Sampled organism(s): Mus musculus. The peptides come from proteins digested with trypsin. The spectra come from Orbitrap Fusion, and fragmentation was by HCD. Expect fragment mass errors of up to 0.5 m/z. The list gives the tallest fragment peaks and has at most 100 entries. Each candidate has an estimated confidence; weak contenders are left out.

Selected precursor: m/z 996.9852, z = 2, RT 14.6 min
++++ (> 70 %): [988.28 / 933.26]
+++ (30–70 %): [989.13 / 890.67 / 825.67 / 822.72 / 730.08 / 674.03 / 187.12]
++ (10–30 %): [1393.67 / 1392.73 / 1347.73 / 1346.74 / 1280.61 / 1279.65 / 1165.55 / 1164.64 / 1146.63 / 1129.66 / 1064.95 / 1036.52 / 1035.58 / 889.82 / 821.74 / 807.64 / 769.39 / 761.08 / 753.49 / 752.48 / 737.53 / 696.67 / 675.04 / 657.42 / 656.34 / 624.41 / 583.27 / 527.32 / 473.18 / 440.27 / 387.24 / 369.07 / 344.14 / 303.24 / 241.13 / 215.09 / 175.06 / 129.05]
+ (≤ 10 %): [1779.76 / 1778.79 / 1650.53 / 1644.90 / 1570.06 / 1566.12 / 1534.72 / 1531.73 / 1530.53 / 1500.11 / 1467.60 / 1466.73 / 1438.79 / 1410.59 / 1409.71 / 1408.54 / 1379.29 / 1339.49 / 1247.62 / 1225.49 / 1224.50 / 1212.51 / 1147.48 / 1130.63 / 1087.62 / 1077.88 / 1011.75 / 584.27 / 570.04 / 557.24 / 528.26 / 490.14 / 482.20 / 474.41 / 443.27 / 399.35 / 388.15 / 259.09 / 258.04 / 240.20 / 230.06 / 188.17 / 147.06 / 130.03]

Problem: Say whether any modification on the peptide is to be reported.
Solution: No.

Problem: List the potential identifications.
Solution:
* TIEEQLDEEHLESHRK, 0.99

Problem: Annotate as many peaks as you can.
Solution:
y_1: 147.06
y_2: 303.24
y_3: 440.27
y_4: 527.32
y_5: 656.34
y_6: 769.39
y_8: 1035.58
y_9: 1164.64
y_10: 1279.65
y_11: 1392.73
y_12²⁺: 761.08
y_13²⁺: 825.67
b_2: 215.09
b_3: 344.14
b_4: 473.18
b_9: 1087.62
b_10: 1224.50
b_12: 1466.73
y_1-H2O: 129.05
y_6-NH3: 752.48
y_9-H2O: 1146.63
b_5-H2O: 583.27
a_2: 187.12
a_12: 1438.79
p-H2O²⁺: 988.28
y_4 iso1: 528.26
y_5 iso1: 657.42
y_8 iso1: 1036.52
y_9-H2O iso1: 1147.48
y_10 iso1: 1280.61
y_11 iso1: 1393.67
b_12 iso1: 1467.60

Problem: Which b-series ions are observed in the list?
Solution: b2, b3, b4, b9, b10 and b12.

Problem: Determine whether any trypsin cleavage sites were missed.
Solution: Count: 1. Location: after R15.